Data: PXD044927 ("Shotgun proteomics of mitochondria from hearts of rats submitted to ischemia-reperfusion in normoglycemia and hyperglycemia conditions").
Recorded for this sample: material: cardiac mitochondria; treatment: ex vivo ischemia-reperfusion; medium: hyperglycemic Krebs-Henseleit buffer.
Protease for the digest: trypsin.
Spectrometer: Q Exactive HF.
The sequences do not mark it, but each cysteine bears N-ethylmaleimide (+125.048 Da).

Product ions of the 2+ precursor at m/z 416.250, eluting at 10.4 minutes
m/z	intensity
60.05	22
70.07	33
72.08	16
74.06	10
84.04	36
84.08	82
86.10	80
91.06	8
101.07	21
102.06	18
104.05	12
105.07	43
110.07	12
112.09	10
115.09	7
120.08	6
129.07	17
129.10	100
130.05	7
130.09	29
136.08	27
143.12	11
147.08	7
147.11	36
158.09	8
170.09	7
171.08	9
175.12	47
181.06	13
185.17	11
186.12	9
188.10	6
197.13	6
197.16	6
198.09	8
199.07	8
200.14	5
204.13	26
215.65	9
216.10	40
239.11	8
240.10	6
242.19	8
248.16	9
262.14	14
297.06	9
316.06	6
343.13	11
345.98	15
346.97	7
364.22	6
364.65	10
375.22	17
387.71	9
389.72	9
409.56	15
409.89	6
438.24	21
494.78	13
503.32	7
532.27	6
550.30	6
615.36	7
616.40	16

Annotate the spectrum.
- y1+, 147.11
- y2+, 262.14
- y3+, 375.22
- y4+, 503.32
- y5+, 616.40
- b2+, 216.10
- y1-H2O+, 129.10
- y1-NH3+, 130.09
- y6-NH3++, 364.22
- b2-H2O+, 198.09
- b2-NH3+, 199.07
- a1+, 60.05
- a2+, 188.10
- Imm-Q-NH3, 84.04
- Imm-K-NH3, 84.08
- Imm-L/I, 86.10
- Imm-Q, 101.07

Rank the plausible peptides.
1. SQLKIDK	very strong, 99%

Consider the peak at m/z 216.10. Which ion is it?
The peak at m/z 216.10 is assigned to b2+, which represents the first 2 residues (SQ), charge 1+.

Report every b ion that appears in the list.
b2.